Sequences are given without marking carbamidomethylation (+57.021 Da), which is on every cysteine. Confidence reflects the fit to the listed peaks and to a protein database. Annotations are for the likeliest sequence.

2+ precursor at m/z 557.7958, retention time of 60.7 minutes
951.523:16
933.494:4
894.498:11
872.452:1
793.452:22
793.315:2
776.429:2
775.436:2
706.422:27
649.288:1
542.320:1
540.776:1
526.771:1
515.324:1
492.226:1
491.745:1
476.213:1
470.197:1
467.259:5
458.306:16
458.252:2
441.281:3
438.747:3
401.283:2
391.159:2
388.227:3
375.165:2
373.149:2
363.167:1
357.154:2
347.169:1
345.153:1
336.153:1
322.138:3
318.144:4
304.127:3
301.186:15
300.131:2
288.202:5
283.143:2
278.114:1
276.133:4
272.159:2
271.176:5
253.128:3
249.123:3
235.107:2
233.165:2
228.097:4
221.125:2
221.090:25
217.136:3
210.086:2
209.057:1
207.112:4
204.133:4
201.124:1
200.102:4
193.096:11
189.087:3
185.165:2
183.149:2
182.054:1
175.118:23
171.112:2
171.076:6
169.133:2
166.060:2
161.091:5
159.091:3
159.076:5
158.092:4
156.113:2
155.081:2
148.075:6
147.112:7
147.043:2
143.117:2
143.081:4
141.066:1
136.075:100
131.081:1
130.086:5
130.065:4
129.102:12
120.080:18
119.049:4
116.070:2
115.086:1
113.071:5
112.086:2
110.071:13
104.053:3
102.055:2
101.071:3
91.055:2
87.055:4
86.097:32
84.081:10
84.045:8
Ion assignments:
m/z 86.10: Imm-L/I
m/z 112.09: Imm-R-NH3
m/z 120.08: Imm-F
m/z 131.08: internal GT-CO
m/z 136.08: Imm-Y
m/z 141.07: internal GT-H2O
m/z 143.12: internal GL-CO
m/z 158.09: y1-NH3
m/z 159.08: internal GT
m/z 161.09: internal TS-CO
m/z 171.08: internal TS-H2O
m/z 171.11: internal GL
m/z 175.12: y1
m/z 189.09: internal TS
m/z 193.10: a2
m/z 207.11: internal SF-CO
m/z 221.09: b2
m/z 235.11: internal SF
m/z 249.12: internal FT
m/z 271.18: y2-NH3
m/z 272.16: internal TGL
m/z 288.20: y2
m/z 304.13: b3-H2O
m/z 318.14: internal TSF-H2O
m/z 322.14: b3
m/z 336.15: internal TSF
m/z 388.23: y7-H2O^2
m/z 391.16: b4-H2O
m/z 401.28: y3
m/z 438.75: y8-H2O^2
m/z 441.28: y4-NH3
m/z 458.31: y4
m/z 467.26: y9-H2O^2
m/z 542.32: y5-NH3
m/z 706.42: y6
m/z 775.44: y7-H2O
m/z 776.43: y7-NH3
m/z 793.45: y7
m/z 894.50: y8
m/z 951.52: y9
Possible identities:
1. YGTSFTGLLR	confident
Formula: C51H79N13O15
Explained intensity: 67%
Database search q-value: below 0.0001
Source protein: Putative 2-octaprenyl-3-methyl-6-methoxy-1, 4-benzoquinol hydroxylase (NITMOv2_2393, A0A0K2GCY0)
Residues: 127-136
Neutral mass: 1113.577 Da
Order taken from the database: F5-T6

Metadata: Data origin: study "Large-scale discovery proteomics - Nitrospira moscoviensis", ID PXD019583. Source species: Nitrospira moscoviensis. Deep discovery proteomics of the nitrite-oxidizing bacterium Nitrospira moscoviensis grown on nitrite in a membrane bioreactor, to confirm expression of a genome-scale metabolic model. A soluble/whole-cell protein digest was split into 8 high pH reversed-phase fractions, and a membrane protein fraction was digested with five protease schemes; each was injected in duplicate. Sample details: run type: fraction series; strain: M-1; genome: NZ_CP011801.1; material: cells; medium: NOB mineral salts medium with nitrite; setting: membrane bioreactor, steady state; extract: soluble protein fraction, high pH reversed-phase fractionated; fraction: high pH fraction 6. The protein sample was treated with trypsin for digestion. Mass spectrometer used: Q Exactive.